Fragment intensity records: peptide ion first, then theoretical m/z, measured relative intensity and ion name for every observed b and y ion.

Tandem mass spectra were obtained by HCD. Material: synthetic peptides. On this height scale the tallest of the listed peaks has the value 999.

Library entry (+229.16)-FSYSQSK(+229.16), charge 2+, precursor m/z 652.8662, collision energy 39
mz[376.276]=649 "y1"
mz[377.239]=999 "b1"
mz[463.308]=809 "y2"
mz[464.271]=749 "b2"
mz[591.366]=370 "y3"
mz[627.334]=480 "b3"
mz[678.398]=669 "y4"
mz[714.366]=310 "b4"
mz[841.462]=330 "y5"
mz[842.425]=390 "b5"
mz[928.494]=639 "y6"

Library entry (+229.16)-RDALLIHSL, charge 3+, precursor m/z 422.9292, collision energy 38
mz[110.071]=999 "imm H"
mz[132.102]=100 "y1"
mz[193.639]=20 "b1++"
mz[219.134]=100 "y2"
mz[251.153]=130 "b2++"
mz[286.671]=60 "b3++"
mz[343.213]=170 "b4++"
mz[399.755]=609 "b5++"
mz[456.297]=310 "b6++"
mz[501.298]=10 "b2"
mz[524.827]=10 "b7++"
mz[572.335]=20 "b3"
mz[685.419]=120 "b4"
mz[798.503]=310 "b5"
mz[911.588]=50 "b6"

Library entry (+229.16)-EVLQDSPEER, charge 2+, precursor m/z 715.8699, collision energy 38
mz[175.119]=390 "y1"
mz[304.162]=490 "y2"
mz[359.213]=430 "b1"
mz[433.204]=10 "y3"
mz[458.281]=330 "b2"
mz[530.257]=110 "y4"
mz[571.365]=240 "b3"
mz[617.289]=999 "y5"
mz[699.424]=140 "b4"
mz[732.316]=50 "y6"
mz[814.451]=609 "b5"
mz[860.374]=70 "y7"
mz[901.483]=190 "b6"
mz[973.458]=110 "y8"
mz[1072.527]=130 "y9"
mz[1127.578]=80 "b8"
mz[1256.621]=50 "b9"

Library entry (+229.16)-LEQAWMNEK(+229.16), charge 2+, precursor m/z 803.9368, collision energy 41
mz[343.254]=659 "b1"
mz[376.276]=509 "y1"
mz[472.297]=949 "b2"
mz[505.318]=220 "y2"
mz[600.355]=999 "b3"
mz[619.361]=330 "y3"
mz[671.393]=789 "b4"
mz[750.402]=300 "y4"
mz[857.472]=310 "b5"
mz[936.481]=150 "y5"
mz[988.512]=100 "b6"
mz[1007.518]=100 "y6"
mz[1102.555]=70 "b7"
mz[1135.577]=30 "y7"
mz[1231.598]=30 "b8"
mz[1264.619]=20 "y8"